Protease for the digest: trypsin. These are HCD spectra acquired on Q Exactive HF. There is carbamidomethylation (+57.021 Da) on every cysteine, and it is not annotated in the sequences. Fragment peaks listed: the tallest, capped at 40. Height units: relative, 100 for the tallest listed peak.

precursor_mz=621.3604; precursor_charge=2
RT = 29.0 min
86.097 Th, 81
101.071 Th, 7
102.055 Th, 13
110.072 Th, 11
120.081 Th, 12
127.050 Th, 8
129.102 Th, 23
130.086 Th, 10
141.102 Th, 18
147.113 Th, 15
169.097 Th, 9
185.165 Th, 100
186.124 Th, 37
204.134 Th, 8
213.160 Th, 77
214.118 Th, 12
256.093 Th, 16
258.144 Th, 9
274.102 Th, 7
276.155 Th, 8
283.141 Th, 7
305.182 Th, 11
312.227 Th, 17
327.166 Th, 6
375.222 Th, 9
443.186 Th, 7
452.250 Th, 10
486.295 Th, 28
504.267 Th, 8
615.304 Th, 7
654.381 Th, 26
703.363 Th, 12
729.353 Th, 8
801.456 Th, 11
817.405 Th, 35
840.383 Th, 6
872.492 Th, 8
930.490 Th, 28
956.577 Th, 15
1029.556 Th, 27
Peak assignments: [(147.113, "y1 +K"), (276.155, "y2 +E"), (375.222, "y3 +V"), (504.267, "y4 +E"), (703.363, "y6 +AQ"), (817.405, "y7 +N"), (930.490, "y8 +L"), (1029.556, "y9 +V"), (213.160, "b2 +LV"), (312.227, "b3 +V"), (129.102, "y1-18"), (130.086, "y1-17"), (258.144, "y2-18"), (615.304, "y5-17"), (185.165, "a2"), (443.186, "internal-NAQE"), (86.097, "imm. L/I"), (101.071, "imm. Q"), (102.055, "imm. E")]
Assignment: LVVLNAQEVEK
Match confidence: 99%
Mods: none; Formula: C55H96N14O18; Theoretical neutral mass: 1240.7027 Da; Explained intensity: 64%; Bond coverage: 8 of 10; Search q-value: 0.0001; Order taken from the database: L1-V2, A6-Q7